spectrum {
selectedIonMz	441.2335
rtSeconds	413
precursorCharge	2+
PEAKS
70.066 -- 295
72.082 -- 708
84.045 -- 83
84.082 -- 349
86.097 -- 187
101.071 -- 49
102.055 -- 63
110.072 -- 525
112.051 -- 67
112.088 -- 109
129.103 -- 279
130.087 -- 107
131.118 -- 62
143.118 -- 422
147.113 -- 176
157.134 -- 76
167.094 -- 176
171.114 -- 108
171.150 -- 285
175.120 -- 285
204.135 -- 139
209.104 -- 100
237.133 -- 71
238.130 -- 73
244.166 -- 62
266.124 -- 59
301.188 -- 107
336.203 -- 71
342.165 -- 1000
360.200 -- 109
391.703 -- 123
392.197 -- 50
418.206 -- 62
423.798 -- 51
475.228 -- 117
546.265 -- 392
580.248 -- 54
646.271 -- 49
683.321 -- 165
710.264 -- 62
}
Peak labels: 175.120 is y1, 360.200 is y3, 475.228 is y4, 546.265 is y5, 683.321 is y6, 342.165 is y6++, 391.703 is y7++, 336.203 is b3, 171.150 is a2, 209.104 is internal HA, 237.133 is internal VH, 72.082 is immonium V, 110.072 is immonium H, 112.088 is immonium R-NH3
Top candidate: VVHADNAR (99%)
PTMs: none; Elemental formula: C36H60N14O12; Theoretical neutral mass: 880.4515 Da; Precursor error: +1.1 ppm; Bond coverage: 6 of 7; Order not shown by the fragments: N6-A7

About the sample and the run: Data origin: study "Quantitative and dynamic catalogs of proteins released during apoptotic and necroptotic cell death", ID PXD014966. The sample is from Homo sapiens. Proteins were subjected to digestion with trypsin. Precursors were fragmented using HCD.